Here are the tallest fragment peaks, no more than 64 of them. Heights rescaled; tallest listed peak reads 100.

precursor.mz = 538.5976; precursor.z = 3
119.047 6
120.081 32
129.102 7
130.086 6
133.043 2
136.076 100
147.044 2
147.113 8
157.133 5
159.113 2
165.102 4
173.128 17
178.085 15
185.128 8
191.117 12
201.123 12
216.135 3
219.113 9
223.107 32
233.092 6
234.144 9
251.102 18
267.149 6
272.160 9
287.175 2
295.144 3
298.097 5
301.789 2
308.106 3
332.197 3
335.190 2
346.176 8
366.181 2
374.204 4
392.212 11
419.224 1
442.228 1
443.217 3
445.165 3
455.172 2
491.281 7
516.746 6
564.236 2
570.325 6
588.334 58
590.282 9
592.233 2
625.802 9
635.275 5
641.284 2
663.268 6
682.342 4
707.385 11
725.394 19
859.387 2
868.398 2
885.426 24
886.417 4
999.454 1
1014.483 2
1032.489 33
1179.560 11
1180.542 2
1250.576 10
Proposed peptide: YSIAFFC(+57.02)HPVGTSK [99%]
PTMs: carbamidomethylation on C7; Molecular formula: C75H108N18O20S; Theoretical neutral mass: 1612.7708 Da; Explained intensity: 89%; Bond coverage: 12 of 13; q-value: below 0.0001; Organism: Sordaria macrospora; Order taken from the database: Y1-S2
Annotation: immonium F = 120.081; y1-H2O = 129.102; y1-NH3 = 130.086; immonium C(cam) = 133.043; immonium Y = 136.076; y1 = 147.113; internal IA-CO = 157.133; internal SI-CO = 173.128; internal IA = 185.128; internal AF-CO = 191.117; internal SI = 201.123; y2-H2O = 216.135; internal AF = 219.113; a2 = 223.107; b2-H2O = 233.092; y2 = 234.144; b2 = 251.102; internal FF-CO = 267.149; internal SIA = 272.160; internal FF = 295.144; internal C(+57.02)H = 298.097; internal FC(+57.02) = 308.106; internal IAF = 332.197; y3 = 335.190; b3-H2O = 346.176; internal AFF = 366.181; y4-H2O = 374.204; y4 = 392.212; internal PVGTS = 442.228; y8 2+ = 443.217; internal FC(+57.02)H = 445.165; internal FFC(+57.02) = 455.172; y5 = 491.281; y9 2+ = 516.746; y6-H2O = 570.325; y6 = 588.334; y10 2+ = 590.282; internal FFC(+57.02)H = 592.233; y11 2+ = 625.802; y12 2+ = 682.342; y7-H2O = 707.385; y7 = 725.394; y8-NH3 = 868.398; y8 = 885.426; y9-H2O = 1014.483; y9 = 1032.489; y10 = 1179.560

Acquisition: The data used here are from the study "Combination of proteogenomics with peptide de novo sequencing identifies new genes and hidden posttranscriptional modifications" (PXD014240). Sample organism: Sordaria macrospora. Conditions of this sample: strain: R19027 (wild type); genotype: wild type; genome: PRJNA391581; material: mycelium; time: 7 days; medium: BMM liquid medium; method: trypsin digestion, pH 8. The digest was prepared with trypsin.